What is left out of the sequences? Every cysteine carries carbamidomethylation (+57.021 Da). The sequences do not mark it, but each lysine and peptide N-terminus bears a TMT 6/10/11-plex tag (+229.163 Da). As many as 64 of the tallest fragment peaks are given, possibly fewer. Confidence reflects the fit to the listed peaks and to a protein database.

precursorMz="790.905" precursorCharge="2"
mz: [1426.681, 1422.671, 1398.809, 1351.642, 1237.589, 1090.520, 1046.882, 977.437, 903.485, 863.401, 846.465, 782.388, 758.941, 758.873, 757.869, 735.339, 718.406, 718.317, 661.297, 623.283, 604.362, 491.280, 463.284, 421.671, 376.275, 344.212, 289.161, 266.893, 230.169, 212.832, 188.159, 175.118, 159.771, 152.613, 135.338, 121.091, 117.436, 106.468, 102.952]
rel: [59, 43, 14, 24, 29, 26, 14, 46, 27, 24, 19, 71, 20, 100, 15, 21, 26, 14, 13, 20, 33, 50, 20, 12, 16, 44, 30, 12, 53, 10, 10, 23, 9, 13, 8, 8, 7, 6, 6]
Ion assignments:
y1 175.118
y2 289.161
y6 735.339
y7 863.401
y8 977.437
y9 1090.520
y10 1237.589
b1 344.212
b2 491.280
b3 604.362
b4 718.406
b5 846.465
b6 903.485
y5-NH3 661.297
y6-NH3 718.317
a2 463.284
p-NH3^2+ 782.388
whole tag 230.169
Peptide call: NFINQGPYENR
P(correct): 0.99
Calculated monoisotopic mass: 1579.7946 Da; Explained intensity: 57%; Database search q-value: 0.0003; Protein's organism: Felis catus

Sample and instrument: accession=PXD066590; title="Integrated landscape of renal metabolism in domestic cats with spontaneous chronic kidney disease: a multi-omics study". The sample originates from Felis catus. The sample: material: kidney cortex. Proteolysis was carried out with trypsin. MS/MS acquired on Orbitrap Fusion Lumos.